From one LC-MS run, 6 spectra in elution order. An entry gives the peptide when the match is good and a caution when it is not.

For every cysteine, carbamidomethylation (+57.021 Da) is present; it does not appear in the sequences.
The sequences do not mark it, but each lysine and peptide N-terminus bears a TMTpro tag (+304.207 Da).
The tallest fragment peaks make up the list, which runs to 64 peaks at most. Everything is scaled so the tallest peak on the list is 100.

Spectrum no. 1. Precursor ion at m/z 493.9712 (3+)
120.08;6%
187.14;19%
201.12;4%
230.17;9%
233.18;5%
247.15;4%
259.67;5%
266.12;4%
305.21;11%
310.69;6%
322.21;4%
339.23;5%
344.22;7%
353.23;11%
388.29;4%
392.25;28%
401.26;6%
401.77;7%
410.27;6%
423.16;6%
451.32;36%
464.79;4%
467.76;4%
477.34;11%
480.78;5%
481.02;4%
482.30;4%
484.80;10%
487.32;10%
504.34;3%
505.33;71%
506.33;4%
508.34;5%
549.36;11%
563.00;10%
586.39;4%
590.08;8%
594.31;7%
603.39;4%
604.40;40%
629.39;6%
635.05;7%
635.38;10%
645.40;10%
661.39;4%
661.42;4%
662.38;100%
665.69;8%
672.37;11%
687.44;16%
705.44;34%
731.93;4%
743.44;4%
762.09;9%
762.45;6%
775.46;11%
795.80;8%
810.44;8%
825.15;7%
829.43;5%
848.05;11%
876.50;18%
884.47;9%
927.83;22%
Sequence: SIVTLD(-18.01)GGK
Est. probability: 90%
PTMs: dehydration on D6
Identified fragments:
120.08;6% [none]
187.14;19% [none]
201.12;4% [VT internal]
230.17;9% [none]
233.18;5% [none]
247.15;4% [none]
259.67;5% [none]
266.12;4% [none]
305.21;11% [cleaved tag]
310.69;6% [none]
322.21;4% [none]
339.23;5% [none]
344.22;7% [none]
353.23;11% [none]
388.29;4% [none]
392.25;28% [b1]
401.26;6% [none]
401.77;7% [none]
410.27;6% [none]
423.16;6% [none]
451.32;36% [y1]
464.79;4% [none]
467.76;4% [none]
477.34;11% [a2]
480.78;5% [none]
481.02;4% [none]
482.30;4% [none]
484.80;10% [none]
487.32;10% [b2-H2O]
504.34;3% [none]
505.33;71% [b2]
506.33;4% [none]
508.34;5% [y2]
549.36;11% [none]
563.00;10% [none]
586.39;4% [b3-H2O]
590.08;8% [none]
594.31;7% [none]
603.39;4% [none]
604.40;40% [b3]
629.39;6% [none]
635.05;7% [none]
635.38;10% [none]
645.40;10% [none]
661.39;4% [none]
661.42;4% [none]
662.38;100% [y4]
665.69;8% [none]
672.37;11% [none]
687.44;16% [b4-H2O]
705.44;34% [b4]
731.93;4% [none]
743.44;4% [none]
762.09;9% [none]
762.45;6% [none]
775.46;11% [y5]
795.80;8% [none]
810.44;8% [none]
825.15;7% [none]
829.43;5% [none]
848.05;11% [none]
876.50;18% [y6]
884.47;9% [none]
927.83;22% [none]

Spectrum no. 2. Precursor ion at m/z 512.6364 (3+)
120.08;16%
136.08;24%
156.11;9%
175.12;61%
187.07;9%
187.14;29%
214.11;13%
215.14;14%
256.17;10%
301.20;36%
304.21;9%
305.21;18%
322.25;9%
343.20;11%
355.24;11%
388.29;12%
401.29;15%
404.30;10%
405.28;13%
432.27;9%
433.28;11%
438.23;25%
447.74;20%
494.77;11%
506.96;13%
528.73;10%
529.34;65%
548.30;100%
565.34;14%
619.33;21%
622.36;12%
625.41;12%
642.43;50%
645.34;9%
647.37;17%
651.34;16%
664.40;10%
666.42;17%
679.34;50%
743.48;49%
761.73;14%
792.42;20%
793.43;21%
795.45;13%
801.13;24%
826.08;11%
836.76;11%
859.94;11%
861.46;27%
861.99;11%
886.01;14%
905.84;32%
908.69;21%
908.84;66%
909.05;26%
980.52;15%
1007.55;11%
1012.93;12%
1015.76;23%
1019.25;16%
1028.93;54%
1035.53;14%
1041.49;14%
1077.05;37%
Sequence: QDMLTLQIIR as its M+1 isotope
Est. probability: 99%
PTMs: only the fixed ones
Identified fragments:
120.08;16% [none]
136.08;24% [none]
156.11;9% [none]
175.12;61% [y1]
187.07;9% [none]
187.14;29% [none]
214.11;13% [none]
215.14;14% [none]
256.17;10% [none]
301.20;36% [none]
304.21;9% [none]
305.21;18% [cleaved tag]
322.25;9% [none]
343.20;11% [TLQ internal]
355.24;11% [none]
388.29;12% [none]
401.29;15% [y3]
404.30;10% [none]
405.28;13% [a1]
432.27;9% [none]
433.28;11% [b1]
438.23;25% [none]
447.74;20% [none]
494.77;11% [none]
506.96;13% [none]
528.73;10% [none]
529.34;65% [y4]
548.30;100% [b2]
565.34;14% [none]
619.33;21% [none]
622.36;12% [none]
625.41;12% [y5-NH3]
642.43;50% [y5]
645.34;9% [none]
647.37;17% [none]
651.34;16% [a3]
664.40;10% [none]
666.42;17% [none]
679.34;50% [b3]
743.48;49% [y6]
761.73;14% [none]
792.42;20% [b4]
793.43;21% [none]
795.45;13% [none]
801.13;24% [none]
826.08;11% [none]
836.76;11% [none]
859.94;11% [none]
861.46;27% [none]
861.99;11% [none]
886.01;14% [none]
905.84;32% [none]
908.69;21% [none]
908.84;66% [none]
909.05;26% [none]
980.52;15% [none]
1007.55;11% [none]
1012.93;12% [none]
1015.76;23% [none]
1019.25;16% [none]
1028.93;54% [none]
1035.53;14% [none]
1041.49;14% [none]
1077.05;37% [none]

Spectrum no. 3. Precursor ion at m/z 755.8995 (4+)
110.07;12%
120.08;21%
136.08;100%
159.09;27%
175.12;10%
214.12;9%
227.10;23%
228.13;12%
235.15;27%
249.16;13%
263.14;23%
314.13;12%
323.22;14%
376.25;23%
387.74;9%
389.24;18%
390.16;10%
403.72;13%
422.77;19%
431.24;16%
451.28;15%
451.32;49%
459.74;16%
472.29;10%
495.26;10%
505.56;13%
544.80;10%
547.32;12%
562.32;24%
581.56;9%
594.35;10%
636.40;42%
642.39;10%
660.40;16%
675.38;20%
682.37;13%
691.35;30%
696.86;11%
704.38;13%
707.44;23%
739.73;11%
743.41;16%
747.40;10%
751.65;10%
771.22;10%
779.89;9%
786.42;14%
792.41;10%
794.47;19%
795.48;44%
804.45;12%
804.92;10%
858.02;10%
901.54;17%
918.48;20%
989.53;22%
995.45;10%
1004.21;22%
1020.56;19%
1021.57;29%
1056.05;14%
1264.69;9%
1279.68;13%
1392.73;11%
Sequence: QEELGGAVYVYLNQGGHWAGISPLR as its M+2 isotope
Est. probability: 90%
PTMs: only the fixed ones
Identified fragments:
110.07;12% [Imm-H]
120.08;21% [none]
136.08;100% [Imm-Y]
159.09;27% [Imm-W]
175.12;10% [y1]
214.12;9% [none]
227.10;23% [none]
228.13;12% [y4-NH3++]
235.15;27% [none]
249.16;13% [none]
263.14;23% [none]
314.13;12% [none]
323.22;14% [none]
376.25;23% [none]
387.74;9% [none]
389.24;18% [none]
390.16;10% [none]
403.72;13% [none]
422.77;19% [none]
431.24;16% [none]
451.28;15% [none]
451.32;49% [none]
459.74;16% [none]
472.29;10% [y4]
495.26;10% [none]
505.56;13% [none]
544.80;10% [none]
547.32;12% [none]
562.32;24% [b2]
581.56;9% [none]
594.35;10% [none]
636.40;42% [none]
642.39;10% [y6]
660.40;16% [none]
675.38;20% [none]
682.37;13% [none]
691.35;30% [b3]
696.86;11% [y13++]
704.38;13% [none]
707.44;23% [none]
739.73;11% [none]
743.41;16% [none]
747.40;10% [none]
751.65;10% [none]
771.22;10% [none]
779.89;9% [none]
786.42;14% [b4-H2O]
792.41;10% [none]
794.47;19% [none]
795.48;44% [none]
804.45;12% [b4]
804.92;10% [none]
858.02;10% [none]
901.54;17% [none]
918.48;20% [b6]
989.53;22% [b7]
995.45;10% [none]
1004.21;22% [none]
1020.56;19% [none]
1021.57;29% [none]
1056.05;14% [none]
1264.69;9% [none]
1279.68;13% [none]
1392.73;11% [y13]

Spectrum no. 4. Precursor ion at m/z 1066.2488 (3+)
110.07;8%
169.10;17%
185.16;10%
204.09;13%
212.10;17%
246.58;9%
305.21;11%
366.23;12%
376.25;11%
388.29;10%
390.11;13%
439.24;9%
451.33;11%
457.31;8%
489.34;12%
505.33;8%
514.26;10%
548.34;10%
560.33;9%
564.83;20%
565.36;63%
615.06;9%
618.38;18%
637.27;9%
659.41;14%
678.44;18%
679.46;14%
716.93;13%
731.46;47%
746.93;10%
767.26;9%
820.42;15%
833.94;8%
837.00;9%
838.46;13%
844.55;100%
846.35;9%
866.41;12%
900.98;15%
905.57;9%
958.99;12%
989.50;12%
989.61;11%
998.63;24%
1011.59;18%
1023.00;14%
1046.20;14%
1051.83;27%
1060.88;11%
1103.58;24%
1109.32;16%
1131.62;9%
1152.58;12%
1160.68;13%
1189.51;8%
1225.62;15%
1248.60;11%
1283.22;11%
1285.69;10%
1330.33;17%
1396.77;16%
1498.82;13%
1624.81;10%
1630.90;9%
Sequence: ALEIIPRQLCDN(+0.98)AGFDATNILNK as its M+1 isotope
Est. probability: 60%
Alternatives: ALEIIPRQ(+0.98)LCDNAGFDATNILNK as its M+1 isotope (prob. 25%); other (prob. 15%)
Identified fragments for the first candidate:
110.07;8% [none]
169.10;17% [none]
185.16;10% [none]
204.09;13% [none]
212.10;17% [none]
246.58;9% [none]
305.21;11% [cleaved tag]
366.23;12% [none]
376.25;11% [b1]
388.29;10% [none]
390.11;13% [none]
439.24;9% [none]
451.33;11% [y1]
457.31;8% [none]
489.34;12% [b2]
505.33;8% [none]
514.26;10% [none]
548.34;10% [y2-NH3]
560.33;9% [none]
564.83;20% [none]
565.36;63% [y2]
615.06;9% [none]
618.38;18% [b3]
637.27;9% [none]
659.41;14% [none]
678.44;18% [y3]
679.46;14% [none]
716.93;13% [none]
731.46;47% [b4]
746.93;10% [none]
767.26;9% [none]
820.42;15% [none]
833.94;8% [none]
837.00;9% [none]
838.46;13% [none]
844.55;100% [b5]
846.35;9% [none]
866.41;12% [none]
900.98;15% [none]
905.57;9% [y5]
958.99;12% [none]
989.50;12% [none]
989.61;11% [y6-NH3]
998.63;24% [none]
1011.59;18% [none]
1023.00;14% [none]
1046.20;14% [none]
1051.83;27% [none]
1060.88;11% [none]
1103.58;24% [none]
1109.32;16% [none]
1131.62;9% [none]
1152.58;12% [none]
1160.68;13% [none]
1189.51;8% [none]
1225.62;15% [none]
1248.60;11% [none]
1283.22;11% [none]
1285.69;10% [none]
1330.33;17% [none]
1396.77;16% [y10]
1498.82;13% [none]
1624.81;10% [none]
1630.90;9% [none]

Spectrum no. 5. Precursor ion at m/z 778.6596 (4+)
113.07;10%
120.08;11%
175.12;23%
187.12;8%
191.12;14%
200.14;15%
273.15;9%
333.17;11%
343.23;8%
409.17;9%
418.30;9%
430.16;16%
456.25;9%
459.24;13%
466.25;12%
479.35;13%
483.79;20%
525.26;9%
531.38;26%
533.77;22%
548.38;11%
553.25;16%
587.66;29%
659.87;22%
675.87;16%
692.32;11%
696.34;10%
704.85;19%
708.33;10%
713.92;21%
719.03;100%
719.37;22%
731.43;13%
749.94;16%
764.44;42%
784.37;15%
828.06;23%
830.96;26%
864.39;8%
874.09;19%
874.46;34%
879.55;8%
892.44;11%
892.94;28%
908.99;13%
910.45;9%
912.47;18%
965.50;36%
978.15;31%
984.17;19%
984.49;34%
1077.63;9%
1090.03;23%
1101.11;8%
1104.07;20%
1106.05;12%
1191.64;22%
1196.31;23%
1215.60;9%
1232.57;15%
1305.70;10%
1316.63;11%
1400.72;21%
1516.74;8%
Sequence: VILPDDVRDFIDNLDRPPGSSYFR as its M+1 isotope
Est. probability: 70%
Alternatives: other (prob. 30%)
Identified fragments:
113.07;10% [none]
120.08;11% [Imm-F]
175.12;23% [y1]
187.12;8% [none]
191.12;14% [none]
200.14;15% [none]
273.15;9% [none]
333.17;11% [none]
343.23;8% [none]
409.17;9% [none]
418.30;9% [none]
430.16;16% [none]
456.25;9% [none]
459.24;13% [none]
466.25;12% [none]
479.35;13% [none]
483.79;20% [none]
525.26;9% [y9-NH3++]
531.38;26% [none]
533.77;22% [y9++]
548.38;11% [none]
553.25;16% [none]
587.66;29% [none]
659.87;22% [none]
675.87;16% [none]
692.32;11% [none]
696.34;10% [y12-NH3++]
704.85;19% [y12++]
708.33;10% [none]
713.92;21% [none]
719.03;100% [none]
719.37;22% [none]
731.43;13% [none]
749.94;16% [none]
764.44;42% [none]
784.37;15% [none]
828.06;23% [none]
830.96;26% [none]
864.39;8% [none]
874.09;19% [none]
874.46;34% [none]
879.55;8% [none]
892.44;11% [y15++]
892.94;28% [y15++ 13C]
908.99;13% [b13++]
910.45;9% [y8]
912.47;18% [none]
965.50;36% [none]
978.15;31% [none]
984.17;19% [none]
984.49;34% [none]
1077.63;9% [none]
1090.03;23% [none]
1101.11;8% [b16++]
1104.07;20% [none]
1106.05;12% [none]
1191.64;22% [none]
1196.31;23% [none]
1215.60;9% [none]
1232.57;15% [y21-NH3++]
1305.70;10% [none]
1316.63;11% [none]
1400.72;21% [none]
1516.74;8% [none]

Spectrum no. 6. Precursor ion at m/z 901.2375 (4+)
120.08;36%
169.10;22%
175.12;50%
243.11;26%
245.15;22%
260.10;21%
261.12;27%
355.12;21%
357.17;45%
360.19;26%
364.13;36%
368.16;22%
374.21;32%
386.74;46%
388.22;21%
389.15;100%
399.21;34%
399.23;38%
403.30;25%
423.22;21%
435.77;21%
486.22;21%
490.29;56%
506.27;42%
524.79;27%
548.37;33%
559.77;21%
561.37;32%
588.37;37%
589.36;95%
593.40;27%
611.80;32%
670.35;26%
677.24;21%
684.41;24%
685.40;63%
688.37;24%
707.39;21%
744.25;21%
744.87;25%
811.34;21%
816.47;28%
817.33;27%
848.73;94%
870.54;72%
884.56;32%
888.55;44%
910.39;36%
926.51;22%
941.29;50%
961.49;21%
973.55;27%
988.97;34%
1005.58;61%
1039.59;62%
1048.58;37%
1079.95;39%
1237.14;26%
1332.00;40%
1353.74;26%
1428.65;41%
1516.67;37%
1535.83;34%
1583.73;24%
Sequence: GQVLSVCVEEENIIPYITNVLQNPDLALR as its M+1 isotope
Est. probability: 90%
PTMs: only the fixed ones
Identified fragments:
120.08;36% [none]
169.10;22% [none]
175.12;50% [y1]
243.11;26% [none]
245.15;22% [none]
260.10;21% [none]
261.12;27% [none]
355.12;21% [none]
357.17;45% [none]
360.19;26% [none]
364.13;36% [none]
368.16;22% [none]
374.21;32% [IPY internal]
386.74;46% [none]
388.22;21% [none]
389.15;100% [none]
399.21;34% [none]
399.23;38% [none]
403.30;25% [none]
423.22;21% [none]
435.77;21% [none]
486.22;21% [EENI internal]
490.29;56% [b2]
506.27;42% [none]
524.79;27% [none]
548.37;33% [none]
559.77;21% [none]
561.37;32% [a3]
588.37;37% [none]
589.36;95% [b3]
593.40;27% [none]
611.80;32% [none]
670.35;26% [none]
677.24;21% [none]
684.41;24% [y6]
685.40;63% [none]
688.37;24% [none]
707.39;21% [none]
744.25;21% [none]
744.87;25% [none]
811.34;21% [none]
816.47;28% [none]
817.33;27% [none]
848.73;94% [none]
870.54;72% [b6-H2O]
884.56;32% [none]
888.55;44% [b6]
910.39;36% [none]
926.51;22% [y8]
941.29;50% [none]
961.49;21% [none]
973.55;27% [none]
988.97;34% [none]
1005.58;61% [none]
1039.59;62% [y9]
1048.58;37% [b7]
1079.95;39% [none]
1237.14;26% [none]
1332.00;40% [none]
1353.74;26% [y12]
1428.65;41% [none]
1516.67;37% [none]
1535.83;34% [none]
1583.73;24% [none]

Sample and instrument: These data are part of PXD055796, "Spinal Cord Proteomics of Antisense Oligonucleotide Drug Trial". Sample: Homo sapiens. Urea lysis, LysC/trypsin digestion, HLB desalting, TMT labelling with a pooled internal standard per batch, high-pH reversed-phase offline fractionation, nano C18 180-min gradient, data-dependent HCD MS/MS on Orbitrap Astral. Sample conditions: run type: fraction series; material: spinal cord tissue; extract: high-pH reversed-phase peptide fraction; fraction: 06. The peptides result from digestion with trypsin. Fragmentation was carried out by HCD, with Orbitrap Astral as the instrument.